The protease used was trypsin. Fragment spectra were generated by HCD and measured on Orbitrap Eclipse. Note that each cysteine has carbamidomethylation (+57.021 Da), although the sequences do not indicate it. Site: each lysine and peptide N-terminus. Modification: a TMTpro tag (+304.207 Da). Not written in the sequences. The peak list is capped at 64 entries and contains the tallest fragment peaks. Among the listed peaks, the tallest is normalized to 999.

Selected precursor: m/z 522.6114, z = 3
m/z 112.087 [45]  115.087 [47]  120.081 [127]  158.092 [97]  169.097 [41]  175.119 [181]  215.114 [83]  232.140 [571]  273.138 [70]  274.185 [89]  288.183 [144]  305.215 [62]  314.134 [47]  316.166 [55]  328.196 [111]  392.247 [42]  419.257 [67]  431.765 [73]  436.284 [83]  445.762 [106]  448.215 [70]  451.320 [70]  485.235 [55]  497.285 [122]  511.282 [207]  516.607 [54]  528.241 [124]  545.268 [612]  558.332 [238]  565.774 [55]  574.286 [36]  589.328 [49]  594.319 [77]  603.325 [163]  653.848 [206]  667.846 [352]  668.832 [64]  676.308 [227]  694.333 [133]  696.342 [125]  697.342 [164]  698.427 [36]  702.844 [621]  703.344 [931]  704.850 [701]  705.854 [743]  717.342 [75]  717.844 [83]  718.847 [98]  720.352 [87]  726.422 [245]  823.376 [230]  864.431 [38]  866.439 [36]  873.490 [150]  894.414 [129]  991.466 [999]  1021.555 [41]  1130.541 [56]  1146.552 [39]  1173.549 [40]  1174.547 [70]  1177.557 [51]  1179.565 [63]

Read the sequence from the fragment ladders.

Precursor: m/z 522.6114; charge: 3+; neutral mass: 1564.812 Da.

Reading the y ions from the C-terminus, with water plus a proton (19.018) as the start:
y1 175.119: +156.101 = R
y2 232.140: +57.021 = G
y4 448.215: +216.075 = perhaps D + T, or E + S (order unknown)
y5 545.268: +97.053 = P
y6 676.308: +131.040 = M
y7 823.376: +147.068 = F
y8 894.414: +71.038 = A
y9 991.466: +97.052 = P
From the final y ion to the full peptide (MH+): 574.35 = perhaps N + R, after taking off the terminal +304.21 (order unknown)

Take a proton (1.007) as the start and read the b series from the N-terminus:
b1 419.257: +418.250 = N with the terminal +304.21
b ion 1021.555: +602.298 = unidentified residues

Between the cleavages of b 419.257 and y 991.466, by the precursor mass: 156.10 = R

Putting the steps together: NRPAFMP<216.075>GR. This is not a full sequence.

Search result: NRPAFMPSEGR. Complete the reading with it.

216.075 Da is SE, whose residues add up to 216.075.
The whole peptide comes to 1564.810 Da, against 1564.812 measured.

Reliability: very strong, 99%
Interpreted peaks:
imm. R-NH3 112.087
imm. F 120.081
y1-NH3 158.092
int(PA) 169.097
y1 175.119
y2-NH3 215.114
y2 232.140
y5++ 273.138
b2++ 288.183
tag ion 305.215
int(PSE) 314.134
int(PAF) 316.166
b3-NH3++ 328.196
b1 419.257
b5++ 445.762
y4 448.215
b6++ 511.282
p-H2O+++ 516.607
y5-NH3 528.241
y5 545.268
b2-NH3 558.332
y10-NH3++ 565.774
y10++ 574.286
b8-H2O++ 594.319
b8++ 603.325
b9++ 667.846
y6 676.308
b4-NH3 726.422
y7 823.376
b5-NH3 873.490
y8 894.414
y9 991.466
b6 1021.555
y10-NH3 1130.541